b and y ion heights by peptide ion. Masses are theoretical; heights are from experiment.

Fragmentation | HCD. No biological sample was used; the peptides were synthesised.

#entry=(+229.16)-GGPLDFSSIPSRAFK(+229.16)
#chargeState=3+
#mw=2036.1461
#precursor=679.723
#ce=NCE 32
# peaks
[287.192:5] = b1
[344.213:6] = b2
[376.276:6] = y1
[467.787:9] = y6^2+
[523.344:5] = y2
[524.329:6] = y7^2+
[554.350:5] = b4
[567.845:3] = y8^2+
[594.381:9] = y3
[611.361:3] = y9^2+
[669.377:73] = b5
[684.896:100] = y10^2+
[722.393:9] = b12^2+
[742.409:5] = y11^2+
[757.912:3] = b13^2+
[816.445:3] = b6
[831.446:3] = b14^2+
[847.477:9] = y13^2+
[875.988:8] = y14^2+
[903.477:3] = b7
[934.567:11] = y6
[990.509:12] = b8
[1103.593:11] = b9
$$$$

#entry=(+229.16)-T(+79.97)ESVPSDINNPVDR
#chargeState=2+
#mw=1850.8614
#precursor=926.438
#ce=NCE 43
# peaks
[175.119:100] = y1
[290.146:7] = y2
[389.214:2] = y3
[411.184:8] = b1
[486.267:28] = y4
[540.227:4] = b2
[627.259:3] = b3
[714.353:5] = y6
[726.327:3] = b4
[827.437:38] = y7
[942.464:3] = y8
[1025.439:2] = b7
[1029.496:3] = y9
[1126.549:22] = y10
[1225.617:2] = y11
[1312.649:5] = y12
[1441.692:3] = y13
$$$$

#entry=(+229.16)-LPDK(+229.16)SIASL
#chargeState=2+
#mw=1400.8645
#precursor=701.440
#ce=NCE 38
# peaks
[132.102:1] = y1
[219.134:4] = y2
[343.254:100] = b1
[440.307:2] = b2
[456.800:8] = b4^2+
[500.316:28] = b5^2+
[530.316:4] = y8^2+
[555.334:30] = b3
[556.858:35] = b6^2+
[592.376:37] = b7^2+
[635.892:17] = b8^2+
[847.545:19] = y6
[962.572:2] = y7
[999.624:1] = b5
[1059.625:49] = y8
$$$$

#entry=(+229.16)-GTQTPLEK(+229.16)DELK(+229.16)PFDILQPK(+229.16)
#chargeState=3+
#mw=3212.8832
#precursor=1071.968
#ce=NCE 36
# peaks
[376.276:39] = y1
[473.328:100] = y2
[516.298:9] = b3
[601.387:17] = y3
[617.346:22] = b4
[714.471:13] = y4
[714.909:9] = b9^2+
[772.484:9] = y9^2+
[779.430:9] = b10^2+
[827.555:17] = y5
[835.972:9] = b11^2+
[893.548:17] = y11^2+
[956.525:13] = b7
[1014.601:52] = b12^2+
[1186.703:30] = y8
[1194.175:43] = b15^2+
[1250.717:13] = b16^2+
[1299.280:13] = y16^2+
[1307.259:9] = b17^2+
[1371.288:17] = b18^2+
[1428.810:17] = b9
$$$$

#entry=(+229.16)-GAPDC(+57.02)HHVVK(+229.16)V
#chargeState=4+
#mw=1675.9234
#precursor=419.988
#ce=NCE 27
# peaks
[118.086:9] = y1
[287.192:6] = b1
[335.491:9] = b7^3+
[358.229:63] = b2
[368.513:8] = b8^3+
[369.881:23] = y7^3+
[401.536:11] = b9^3+
[405.774:5] = y5^2+
[434.203:10] = b6^2+
[440.575:6] = y9^3+
[474.303:10] = y6^2+
[475.344:100] = y2
[502.732:88] = b7^2+
[520.622:23] = b10^3+
[552.266:51] = b8^2+
[554.318:11] = y7^2+
[570.308:41] = b4
[574.413:23] = y3
[601.801:5] = b9^2+
[611.832:18] = y8^2+
[660.358:4] = y9^2+
[673.481:5] = y4
[730.339:6] = b5
[810.540:5] = y5
[867.398:14] = b6
$$$$

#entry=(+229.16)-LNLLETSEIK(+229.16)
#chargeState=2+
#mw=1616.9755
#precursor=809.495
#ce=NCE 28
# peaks
[343.254:81] = b1
[376.276:100] = y1
[457.297:47] = b2
[489.360:76] = y2
[570.381:59] = b3
[618.402:18] = y3
[683.465:62] = b4
[705.434:31] = y4
[806.482:80] = y5
[812.508:67] = b5
[913.556:24] = b6
[935.525:59] = y6
[1048.609:38] = y7
[1129.630:22] = b8
[1161.693:15] = y8
[1242.714:21] = b9
[1275.736:21] = y9
$$$$

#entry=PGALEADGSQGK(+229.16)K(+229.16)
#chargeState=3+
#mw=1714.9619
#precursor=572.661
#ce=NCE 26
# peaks
[155.081:11] = b2
[226.119:33] = b3
[339.203:22] = b4
[395.781:6] = y3^2+
[459.810:6] = y4^2+
[468.245:22] = b5
[503.326:11] = y5^2+
[531.837:50] = y6^2+
[539.282:11] = b6
[589.351:50] = y7^2+
[624.869:83] = y8^2+
[654.309:11] = b7
[689.391:100] = y9^2+
[745.933:39] = y10^2+
[781.451:22] = y11^2+
[809.962:39] = y12^2+
$$$$

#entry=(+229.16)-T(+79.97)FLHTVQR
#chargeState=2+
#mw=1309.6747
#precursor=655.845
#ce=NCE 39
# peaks
[175.119:100] = y1
[252.150:5] = y4^2+
[303.178:15] = y2
[320.680:12] = y5^2+
[402.246:20] = y3
[404.701:5] = b4^2+
[411.184:22] = b1
[455.225:10] = b5^2+
[503.294:32] = y4
[640.353:44] = y5
[671.337:8] = b3
[753.437:19] = y6
[900.505:37] = y7
$$$$

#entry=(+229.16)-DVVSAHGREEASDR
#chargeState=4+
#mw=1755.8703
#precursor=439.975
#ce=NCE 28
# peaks
[175.119:19] = y1
[345.197:14] = b1
[352.832:47] = y9^3+
[376.511:11] = y10^3+
[377.178:4] = y3
[405.522:22] = y11^3+
[419.735:5] = b6^2+
[437.228:7] = b10^3+
[444.266:70] = b2
[448.215:5] = y4
[460.215:63] = y8^2+
[460.907:4] = b11^3+
[471.567:4] = y13^3+
[528.260:17] = b13^3+
[528.745:61] = y9^2+
[543.334:23] = b3
[564.263:34] = y10^2+
[607.779:100] = y11^2+
[630.366:17] = b4
[657.313:4] = y12^2+
[701.403:13] = b5
[706.300:3] = y6
$$$$

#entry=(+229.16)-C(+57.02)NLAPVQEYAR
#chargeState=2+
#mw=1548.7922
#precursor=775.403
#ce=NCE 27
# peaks
[175.119:33] = y1
[390.201:24] = b1
[409.219:23] = y3
[504.244:27] = b2
[617.328:34] = b3
[688.365:100] = b4
[862.442:53] = y7
[884.486:15] = b6
[933.479:28] = y8
[1012.545:10] = b7
[1046.563:9] = y9
[1141.587:18] = b8
[1160.606:21] = y10
$$$$

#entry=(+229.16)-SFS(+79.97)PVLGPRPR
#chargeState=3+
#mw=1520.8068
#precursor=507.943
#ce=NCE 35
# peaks
[175.119:11] = y1
[263.166:5] = y4^2+
[272.172:9] = y2
[291.677:24] = y5^2+
[317.202:6] = b1
[348.219:17] = y6^2+
[397.753:3] = y7^2+
[446.280:100] = y8^2+
[464.271:6] = b2
[525.326:6] = y4
[582.347:15] = y5
[631.269:1] = b3
[695.431:11] = y6
[794.500:1] = y7
[827.390:3] = b5
$$$$

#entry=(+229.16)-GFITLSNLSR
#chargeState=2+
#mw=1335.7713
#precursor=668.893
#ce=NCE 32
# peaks
[175.119:90] = y1
[262.151:15] = y2
[287.192:38] = b1
[375.235:9] = y3
[434.260:73] = b2
[489.278:8] = y4
[547.344:82] = b3
[576.310:22] = y5
[648.392:77] = b4
[689.394:22] = y6
[761.476:54] = b5
[790.442:76] = y7
[848.508:50] = b6
[903.526:48] = y8
[962.551:100] = b7
[1050.594:37] = y9
[1075.635:40] = b8
[1162.667:52] = b9
$$$$

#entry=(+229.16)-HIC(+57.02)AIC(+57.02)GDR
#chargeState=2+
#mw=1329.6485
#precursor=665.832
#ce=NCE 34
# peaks
[175.119:94] = y1
[290.146:2] = y2
[347.167:11] = y3
[356.194:19] = b4^2+
[367.229:100] = b1
[412.736:4] = b5^2+
[480.313:44] = b2
[507.198:11] = y4
[578.776:5] = b8^2+
[640.344:20] = b3
[691.319:17] = y6
[711.381:36] = b4
[824.465:36] = b5
[851.350:59] = y7
[964.434:72] = y8
[984.496:6] = b6
[1041.517:2] = b7
[1156.544:43] = b8
$$$$